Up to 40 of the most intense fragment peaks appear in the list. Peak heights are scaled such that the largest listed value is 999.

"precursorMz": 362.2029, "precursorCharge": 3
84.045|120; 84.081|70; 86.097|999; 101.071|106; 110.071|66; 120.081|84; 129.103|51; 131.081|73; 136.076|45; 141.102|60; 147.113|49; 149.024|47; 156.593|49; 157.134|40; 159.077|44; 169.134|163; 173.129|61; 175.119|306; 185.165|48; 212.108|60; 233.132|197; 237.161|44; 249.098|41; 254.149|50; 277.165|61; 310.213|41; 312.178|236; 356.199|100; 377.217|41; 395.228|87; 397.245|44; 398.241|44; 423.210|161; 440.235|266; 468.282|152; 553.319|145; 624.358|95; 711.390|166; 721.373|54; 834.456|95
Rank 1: VTMSLIQHR, probability 0.99
Calculated mass: 1083.5859 Da
Error: +0.9 ppm
Backbone bonds with an ion: 5 of 8
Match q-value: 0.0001
Species: Dreissena polymorpha
Precursor neutral mass: 1083.587 Da
Ion assignments: {"imm(Q-NH3)": 84.045, "imm(L/I)": 86.097, "imm(Q)": 101.071, "imm(H)": 110.071, "y2++": 156.593, "a2": 173.129, "y1": 175.119, "y3-NH3++": 212.108, "y4++": 277.165, "y2": 312.178, "parent-H2O+++": 356.199, "y6++": 377.217, "y3-NH3": 423.210, "y3": 440.235, "y4": 553.319}

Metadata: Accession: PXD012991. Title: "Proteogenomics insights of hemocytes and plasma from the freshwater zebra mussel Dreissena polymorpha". The specimen is from Dreissena polymorpha. Proteins were cut into peptides with trypsin. Measurements were performed with Q Exactive as the instrument.